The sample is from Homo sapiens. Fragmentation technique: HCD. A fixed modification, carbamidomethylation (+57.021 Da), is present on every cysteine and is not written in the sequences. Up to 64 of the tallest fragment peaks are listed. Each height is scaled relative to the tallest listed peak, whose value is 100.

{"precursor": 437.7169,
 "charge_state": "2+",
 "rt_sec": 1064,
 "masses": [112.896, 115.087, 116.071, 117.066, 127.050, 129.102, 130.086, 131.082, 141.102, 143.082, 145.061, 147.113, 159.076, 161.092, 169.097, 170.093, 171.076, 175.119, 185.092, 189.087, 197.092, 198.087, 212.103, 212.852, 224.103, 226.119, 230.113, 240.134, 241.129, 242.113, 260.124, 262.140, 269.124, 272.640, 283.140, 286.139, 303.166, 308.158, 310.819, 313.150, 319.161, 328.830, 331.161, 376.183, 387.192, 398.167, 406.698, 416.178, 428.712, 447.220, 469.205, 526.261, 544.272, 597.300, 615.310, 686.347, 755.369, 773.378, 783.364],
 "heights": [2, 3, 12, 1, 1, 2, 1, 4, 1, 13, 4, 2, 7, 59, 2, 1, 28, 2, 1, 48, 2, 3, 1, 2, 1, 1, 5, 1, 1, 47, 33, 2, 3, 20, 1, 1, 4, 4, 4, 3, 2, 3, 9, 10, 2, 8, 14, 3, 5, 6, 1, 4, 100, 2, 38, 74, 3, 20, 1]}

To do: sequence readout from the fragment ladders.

Neutral precursor mass: 873.419 Da, from m/z 437.7169 at charge 2+.

The y series goes from the C-terminus, and its starting value is water plus a proton (19.018):
y1 147.113: +128.095 = K
y2 262.140: +115.027 = D
y3 319.161: +57.021 = G
y4 376.183: +57.022 = G
y5 447.220: +71.037 = A
y6 544.272: +97.052 = P
y7 615.310: +71.038 = A
y8 686.347: +71.037 = A
y9 773.378: +87.031 = S
Difference between MH+ and the last y ion: 101.05 = T

With a proton (1.007) as the starting point, the b ladder from the N-terminus reads:
b2 189.087: +188.080 = a gap that could be G + M, or S + T
b3 260.124: +71.037 = A
b4 331.161: +71.037 = A

The matching peptide is TSAAPAGGDK; 873.419 Da is its calculated mass.

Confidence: very strong, 99%
Peaks accounted for: 147.113 (y1); 262.140 (y2); 319.161 (y3); 376.183 (y4); 447.220 (y5); 544.272 (y6); 272.640 (y6(2+)); 615.310 (y7); 308.158 (y7(2+)); 686.347 (y8); 773.378 (y9); 387.192 (y9(2+)); 189.087 (b2); 260.124 (b3); 331.161 (b4); 129.102 (y1-H2O); 130.086 (y1-NH3); 526.261 (y6-H2O); 597.300 (y7-H2O); 755.369 (y9-H2O); 171.076 (b2-H2O); 242.113 (b3-H2O); 313.150 (b4-H2O); 161.092 (a2); 303.166 (a4); 428.712 (parent-H2O(2+)); 115.087 (internal-AA-CO); 131.082 (internal-SA-CO); 141.102 (internal-AP-CO); 143.082 (internal-AA); 159.076 (internal-SA); 169.097 (internal-AP); 212.103 (internal-SAA-H2O); 226.119 (internal-PAG); 230.113 (internal-SAA); 240.134 (internal-AAP); 283.140 (internal-PAGG); 398.167 (internal-PAGGD)